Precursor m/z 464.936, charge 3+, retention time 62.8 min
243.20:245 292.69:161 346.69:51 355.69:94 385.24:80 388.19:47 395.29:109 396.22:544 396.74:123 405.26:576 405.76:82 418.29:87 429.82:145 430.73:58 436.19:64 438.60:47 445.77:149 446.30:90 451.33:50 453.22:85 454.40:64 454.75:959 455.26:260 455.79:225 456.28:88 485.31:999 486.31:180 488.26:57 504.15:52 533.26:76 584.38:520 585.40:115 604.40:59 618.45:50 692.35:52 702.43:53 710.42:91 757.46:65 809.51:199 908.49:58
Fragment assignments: y4^2+ 243.20 | y5^2+ 292.69 | y3 388.19 | b5-H2O^2+ 396.22 | b5^2+ 405.26 | b6-H2O^2+ 445.77 | b6^2+ 454.75 | y4 485.31 | y4 isotope 486.31 | y5 584.38 | y5 isotope 585.40 | b4-H2O 692.35 | b4 710.42 | b5 809.51 | b6 908.49
Leading candidate: (+304.21)-FGNSVVPVNR (0.99)
PTMs: a TMTpro tag on the N-terminus; Elemental formula: C56[13C]7H102N16[15N]2O17; Share of listed intensity explained: 69%; Bond coverage: 4 of 9; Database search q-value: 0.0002; From protein: Glycerol-3-phosphate ABC transporter, ATP-binding protein UgpC (KY5_3725, A0A291QBA0); Protein's organism: Streptomyces formicae; Observed mass: 1391.786 Da

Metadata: The sample was prepared from Streptomyces formicae. Conditions of this sample: material: whole-cell biomass; medium: SFM agar; time: 5 days growth. The proteins were cleaved with trypsin. Tandem mass spectra were obtained on Orbitrap Eclipse by means of CID fragmentation. The fragment scans are low resolution (about ±0.5 m/z).